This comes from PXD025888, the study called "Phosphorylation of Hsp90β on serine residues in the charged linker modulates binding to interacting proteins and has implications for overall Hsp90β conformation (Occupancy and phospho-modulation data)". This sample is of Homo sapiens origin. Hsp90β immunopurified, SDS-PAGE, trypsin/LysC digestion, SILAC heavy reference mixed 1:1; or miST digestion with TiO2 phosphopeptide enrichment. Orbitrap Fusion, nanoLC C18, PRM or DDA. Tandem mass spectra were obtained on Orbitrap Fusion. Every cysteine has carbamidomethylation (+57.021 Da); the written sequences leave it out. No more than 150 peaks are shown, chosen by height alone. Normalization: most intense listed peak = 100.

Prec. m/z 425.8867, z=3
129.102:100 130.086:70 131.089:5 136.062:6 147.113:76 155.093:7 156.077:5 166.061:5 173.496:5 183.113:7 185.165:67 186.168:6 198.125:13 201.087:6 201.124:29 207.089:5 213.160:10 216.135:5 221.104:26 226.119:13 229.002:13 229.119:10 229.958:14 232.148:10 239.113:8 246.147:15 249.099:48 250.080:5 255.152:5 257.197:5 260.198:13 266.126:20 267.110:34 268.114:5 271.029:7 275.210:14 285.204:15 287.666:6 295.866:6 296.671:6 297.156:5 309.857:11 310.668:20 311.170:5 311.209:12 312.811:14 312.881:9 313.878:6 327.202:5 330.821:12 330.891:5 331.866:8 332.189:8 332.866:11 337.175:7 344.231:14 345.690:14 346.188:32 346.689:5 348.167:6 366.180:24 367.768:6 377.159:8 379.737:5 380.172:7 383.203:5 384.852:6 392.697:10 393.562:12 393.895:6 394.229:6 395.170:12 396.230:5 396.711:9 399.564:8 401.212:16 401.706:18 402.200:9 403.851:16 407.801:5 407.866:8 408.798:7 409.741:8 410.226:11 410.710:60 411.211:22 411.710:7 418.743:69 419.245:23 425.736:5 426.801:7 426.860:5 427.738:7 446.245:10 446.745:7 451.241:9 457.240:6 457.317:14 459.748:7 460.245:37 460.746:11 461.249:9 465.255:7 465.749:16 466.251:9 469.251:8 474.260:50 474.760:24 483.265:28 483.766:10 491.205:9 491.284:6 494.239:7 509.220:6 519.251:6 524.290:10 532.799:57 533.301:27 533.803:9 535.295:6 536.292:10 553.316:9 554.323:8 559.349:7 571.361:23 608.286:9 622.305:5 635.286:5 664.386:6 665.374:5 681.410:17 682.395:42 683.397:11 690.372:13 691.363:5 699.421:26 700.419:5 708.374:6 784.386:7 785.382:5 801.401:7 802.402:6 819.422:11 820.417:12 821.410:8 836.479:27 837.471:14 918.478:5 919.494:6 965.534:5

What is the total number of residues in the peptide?
10 residues.

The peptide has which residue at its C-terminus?
The residue is lysine (K).

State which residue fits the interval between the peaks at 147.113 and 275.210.
The gap amounts to 128.097; the matching residue is lysine (K) at residue mass 128.095.

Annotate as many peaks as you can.
147.11: y1 +K
275.21: y2 +K
213.16: b2 +IV
129.10: y1-18
130.09: y1-17
257.20: y2-18
344.23: y3-98
457.32: y4-98
571.36: y5-98
699.42: y6-98
836.48: y7-98
418.74: y7-98^2
965.53: y8-98
483.27: y8-98^2
532.80: y9-98^2
185.17: a2
348.17: int(VEH-18)
366.18: int(VEH)
377.16: int(EHQ-18)
380.17: int(HQN)
395.17: int(EHQ)
494.24: int(VEHQ)
131.09: y1-17 isotope
186.17: a2 isotope
419.25: y7-98^2 isotope
483.77: y8-98^2 isotope
533.30: y9-98^2 isotope
533.80: y9-98^2 2nd isotope
700.42: y6-98 isotope
837.47: y7-98 isotope

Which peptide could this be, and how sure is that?
IVEHQNLS(+79.97)KK, firm, 99%

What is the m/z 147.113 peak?
The ion y1 accounts for m/z 147.113: the last residue (K), charge 1+.

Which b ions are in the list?
b2.

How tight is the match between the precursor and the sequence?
-0.1 ppm, based on a calculated m/z of 425.8867.

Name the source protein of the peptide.
ESF1 homolog (ESF1, Q9H501), residues 728 to 737.